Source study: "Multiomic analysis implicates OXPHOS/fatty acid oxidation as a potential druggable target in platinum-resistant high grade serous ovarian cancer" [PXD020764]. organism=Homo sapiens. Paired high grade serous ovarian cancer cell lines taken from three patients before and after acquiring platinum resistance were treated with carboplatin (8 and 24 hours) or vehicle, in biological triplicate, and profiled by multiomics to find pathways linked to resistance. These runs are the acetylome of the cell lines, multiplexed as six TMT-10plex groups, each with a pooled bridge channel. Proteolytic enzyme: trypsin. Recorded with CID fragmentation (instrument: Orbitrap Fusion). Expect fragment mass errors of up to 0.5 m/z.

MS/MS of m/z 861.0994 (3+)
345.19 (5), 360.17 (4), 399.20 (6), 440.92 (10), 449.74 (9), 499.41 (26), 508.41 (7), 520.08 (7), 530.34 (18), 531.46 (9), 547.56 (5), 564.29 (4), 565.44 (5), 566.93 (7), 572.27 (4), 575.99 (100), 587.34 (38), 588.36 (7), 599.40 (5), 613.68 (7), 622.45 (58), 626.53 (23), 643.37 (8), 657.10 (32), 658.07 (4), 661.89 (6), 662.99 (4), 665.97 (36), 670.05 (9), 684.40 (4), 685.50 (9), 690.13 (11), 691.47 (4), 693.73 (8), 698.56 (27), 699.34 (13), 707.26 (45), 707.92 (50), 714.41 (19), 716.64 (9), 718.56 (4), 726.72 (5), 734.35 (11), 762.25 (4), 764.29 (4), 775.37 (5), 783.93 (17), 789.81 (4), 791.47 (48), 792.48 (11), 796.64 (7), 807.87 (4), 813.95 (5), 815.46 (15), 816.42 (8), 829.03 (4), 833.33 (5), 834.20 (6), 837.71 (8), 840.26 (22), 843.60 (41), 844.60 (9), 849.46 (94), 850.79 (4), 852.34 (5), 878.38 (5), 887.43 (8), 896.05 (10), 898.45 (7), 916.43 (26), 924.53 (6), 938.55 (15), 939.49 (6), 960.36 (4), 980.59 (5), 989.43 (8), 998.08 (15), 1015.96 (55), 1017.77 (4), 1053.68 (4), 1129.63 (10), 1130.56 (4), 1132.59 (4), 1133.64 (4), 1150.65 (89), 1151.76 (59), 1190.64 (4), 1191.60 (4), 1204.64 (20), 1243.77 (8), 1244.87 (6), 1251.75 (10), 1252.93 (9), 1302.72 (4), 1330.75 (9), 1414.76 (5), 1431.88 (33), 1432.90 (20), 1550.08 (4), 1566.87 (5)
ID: [TMT6plex]-IGGDAATTVNNSTPDFGFGGQK[Acetyl]R
Reliability: 99%
Precursor mass error: -0.3 ppm
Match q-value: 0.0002
Source protein: Far upstream element-binding protein 2 (KHSRP, Q92945)
Location: 88-110
Residues whose order the peaks leave open: I1-D4, G20-Q21, K22-R23
Peak assignments: [(345.19, "y2"), (530.34, "y4"), (587.34, "y5"), (734.35, "y6"), (791.47, "y7"), (938.55, "y8"), (1053.68, "y9"), (1150.65, "y10"), (575.99, "y10^2+"), (1251.75, "y11"), (626.53, "y11^2+"), (670.05, "y12^2+"), (1566.87, "y14"), (783.93, "y14^2+"), (572.27, "b4"), (643.37, "b5"), (714.41, "b6"), (815.46, "b7"), (916.43, "b8"), (1129.63, "b10"), (1243.77, "b11"), (622.45, "b11^2+"), (1330.75, "b12"), (665.97, "b12^2+"), (1431.88, "b13"), (716.64, "b13^2+"), (896.05, "b16^2+"), (924.53, "b17^2+"), (998.08, "b18^2+"), (1132.59, "y10-H2O"), (657.10, "b12-H2O^2+"), (1414.76, "b13-NH3"), (707.26, "b13-H2O^2+"), (887.43, "b16-H2O^2+ or b16-NH3^2+"), (588.36, "y5 iso1"), (792.48, "y7 iso1"), (816.42, "b7 iso1"), (939.49, "y8 iso1"), (1130.56, "b10 iso1"), (1151.76, "y10 iso1"), (1244.87, "b11 iso1"), (1252.93, "y11 iso1"), (1432.90, "b13 iso1")]